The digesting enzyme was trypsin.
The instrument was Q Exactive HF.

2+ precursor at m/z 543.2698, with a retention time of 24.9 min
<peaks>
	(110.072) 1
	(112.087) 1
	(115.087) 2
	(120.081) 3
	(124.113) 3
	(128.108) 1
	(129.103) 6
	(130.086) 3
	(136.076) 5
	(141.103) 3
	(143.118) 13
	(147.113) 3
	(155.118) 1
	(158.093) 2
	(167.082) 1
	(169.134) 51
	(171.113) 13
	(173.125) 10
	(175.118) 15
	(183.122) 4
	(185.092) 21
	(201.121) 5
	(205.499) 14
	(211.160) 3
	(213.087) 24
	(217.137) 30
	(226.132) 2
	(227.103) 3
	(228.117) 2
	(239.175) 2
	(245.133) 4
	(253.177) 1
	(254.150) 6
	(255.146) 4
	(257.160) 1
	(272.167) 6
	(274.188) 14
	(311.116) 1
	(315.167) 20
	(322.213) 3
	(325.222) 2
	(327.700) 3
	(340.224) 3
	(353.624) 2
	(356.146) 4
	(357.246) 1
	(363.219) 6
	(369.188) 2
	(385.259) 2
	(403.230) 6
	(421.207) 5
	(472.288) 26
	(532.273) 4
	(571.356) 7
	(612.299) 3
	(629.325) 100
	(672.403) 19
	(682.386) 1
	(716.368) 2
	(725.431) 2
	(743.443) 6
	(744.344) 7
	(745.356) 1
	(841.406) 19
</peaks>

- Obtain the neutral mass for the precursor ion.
  The calculation (m/z − 1.00728) × 2 returns 1084.525 Da.

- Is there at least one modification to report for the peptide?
  No, there is none to report.

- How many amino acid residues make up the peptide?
  Its length is 9 residues.

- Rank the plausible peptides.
  LMPDPEEVR (99%)

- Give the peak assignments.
  y1 175.118
y2 274.188
y3 403.230
y4 532.273
y5 629.325
y5 2+ 315.167
y7 841.406
y7 2+ 421.207
b2 245.133
y1-NH3 158.093
y2-NH3 257.160
y5-NH3 612.299
a2 217.137
internal PD-CO 185.092
internal PD 213.087
internal PE 227.103
internal PEE 356.146
imm. R-NH3 112.087

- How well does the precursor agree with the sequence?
  Compared with the calculated m/z (543.2684), the error amounts to +2.5 ppm.

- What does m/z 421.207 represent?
  m/z 421.207 represents y7 2+, namely the last 7 residues (PDPEEVR), charge 2+.

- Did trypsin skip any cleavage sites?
  No site was missed.